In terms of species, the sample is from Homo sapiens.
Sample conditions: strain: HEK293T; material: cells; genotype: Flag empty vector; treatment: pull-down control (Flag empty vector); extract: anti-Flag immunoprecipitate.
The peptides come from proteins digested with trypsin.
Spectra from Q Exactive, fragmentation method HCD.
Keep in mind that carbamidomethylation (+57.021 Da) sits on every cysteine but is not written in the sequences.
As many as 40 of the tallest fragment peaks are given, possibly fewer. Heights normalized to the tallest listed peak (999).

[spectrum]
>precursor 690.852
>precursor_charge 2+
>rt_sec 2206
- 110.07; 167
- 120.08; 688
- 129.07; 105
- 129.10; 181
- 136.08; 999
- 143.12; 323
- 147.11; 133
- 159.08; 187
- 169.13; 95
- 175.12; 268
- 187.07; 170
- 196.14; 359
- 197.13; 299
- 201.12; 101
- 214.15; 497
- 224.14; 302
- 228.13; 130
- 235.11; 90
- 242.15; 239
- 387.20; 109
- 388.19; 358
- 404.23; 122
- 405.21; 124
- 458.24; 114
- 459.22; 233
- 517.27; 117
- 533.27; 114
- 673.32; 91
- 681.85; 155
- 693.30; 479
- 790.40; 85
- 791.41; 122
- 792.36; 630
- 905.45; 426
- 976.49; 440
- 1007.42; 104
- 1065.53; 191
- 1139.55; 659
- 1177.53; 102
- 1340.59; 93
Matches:
1) QLYALVCETQR 99%
Modified residues: only the fixed ones
Explained intensity: 62%
Backbone bonds with an ion: 8 of 10
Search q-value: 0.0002
From protein: 28S rRNA (cytosine-C(5))-methyltransferase (NSUN5, Q96P11)
Location: 35-45
Protein's organism: Homo sapiens
Measured neutral mass: 1379.689 Da
Order not shown by the fragments: Q1-L2, T9-Q10
Assigned peaks: imm Y 136.08, y(1) 175.12, a(2) 214.15, b(2)-H2O 224.14, int(YA) 235.11, b(2) 242.15, b(3)-H2O 387.20, b(3)-NH3 388.19, y(3) 404.23, b(3) 405.21, b(4)-H2O 458.24, b(4)-NH3 459.22, y(4) 533.27, precursor-H2O^2 681.85, y(5) 693.30, y(6) 792.36, y(7) 905.45, y(8) 976.49, y(9) 1139.55
Probable co-eluting peptide: FGYVQHYGLGSACDNVER (3+, m/z 691.32): y(4) 517.27, y(9) 1007.42, y(11) 1177.53, y(12) 1340.59